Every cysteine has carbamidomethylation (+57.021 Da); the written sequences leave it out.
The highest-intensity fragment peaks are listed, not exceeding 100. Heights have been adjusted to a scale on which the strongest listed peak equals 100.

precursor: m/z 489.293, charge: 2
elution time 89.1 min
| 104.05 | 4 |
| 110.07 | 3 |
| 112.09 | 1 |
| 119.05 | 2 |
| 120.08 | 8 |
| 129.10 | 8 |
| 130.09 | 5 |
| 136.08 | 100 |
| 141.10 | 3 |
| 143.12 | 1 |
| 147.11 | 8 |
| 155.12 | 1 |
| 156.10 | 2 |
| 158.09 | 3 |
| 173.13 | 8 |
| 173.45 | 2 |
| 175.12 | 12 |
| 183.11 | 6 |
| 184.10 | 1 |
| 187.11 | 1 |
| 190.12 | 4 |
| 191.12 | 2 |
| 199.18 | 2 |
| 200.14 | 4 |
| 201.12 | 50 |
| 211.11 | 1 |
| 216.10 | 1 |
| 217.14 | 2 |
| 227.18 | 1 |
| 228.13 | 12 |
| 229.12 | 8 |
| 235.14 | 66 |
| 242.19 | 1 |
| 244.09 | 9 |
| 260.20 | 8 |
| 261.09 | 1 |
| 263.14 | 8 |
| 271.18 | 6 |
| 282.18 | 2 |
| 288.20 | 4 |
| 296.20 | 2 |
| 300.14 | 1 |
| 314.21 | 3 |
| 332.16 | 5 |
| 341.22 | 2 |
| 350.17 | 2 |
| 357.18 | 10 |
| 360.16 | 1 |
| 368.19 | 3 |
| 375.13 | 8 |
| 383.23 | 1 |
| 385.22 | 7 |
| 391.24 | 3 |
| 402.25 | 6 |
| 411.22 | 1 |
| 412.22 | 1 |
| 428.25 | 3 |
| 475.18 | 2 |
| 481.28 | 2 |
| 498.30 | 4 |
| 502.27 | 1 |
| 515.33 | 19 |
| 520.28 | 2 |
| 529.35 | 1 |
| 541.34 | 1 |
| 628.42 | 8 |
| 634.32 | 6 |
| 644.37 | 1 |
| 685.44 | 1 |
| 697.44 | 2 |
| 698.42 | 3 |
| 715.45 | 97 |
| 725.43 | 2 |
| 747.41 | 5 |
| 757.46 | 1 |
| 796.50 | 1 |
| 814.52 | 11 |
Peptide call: YVSILNLR (99%)
Mods: none | Molecular formula: C45H76N12O12 | Calculated mass: 976.5706 Da | Matched intensity: 77% | Backbone bonds with an ion: 7 of 7 | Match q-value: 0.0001 | Protein: Radical SAM domain protein (HMPREF0397_0692, D5RBV7) | Taxon: Fusobacterium nucleatum | Observed mass: 976.571 Da | Stretches of unproven order: none
Peaks accounted for: imm(R-17) 112.09, imm(Y) 136.08, y1-17 158.09, int(SI-28) 173.13, y1 175.12, int(SI-18) 183.11, int(VS) 187.11, int(IL-28) 199.18, int(LN-28) 200.14, int(SI) 201.12, int(IL) 227.18, int(LN) 228.13, a2 235.14, b2 263.14, y2-17 271.18, y2 288.20, int(SIL-18) 296.20, int(SIL) 314.21, b3-18 332.16, int(ILN) 341.22, b3 350.17, y3-17 385.22, y3 402.25, int(SILN) 428.25, y4-17 498.30, y4 515.33, y5 628.42, y6-18 697.44, y6-17 698.42, y6 715.45, y7-18 796.50, y7 814.52

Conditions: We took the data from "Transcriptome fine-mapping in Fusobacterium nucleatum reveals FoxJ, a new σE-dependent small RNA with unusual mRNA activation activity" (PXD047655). Taxonomy: Fusobacterium nucleatum subsp. nucleatum ATCC 23726. The peptides result from digestion with trypsin. Fragmentation: HCD; instrument: Orbitrap Fusion.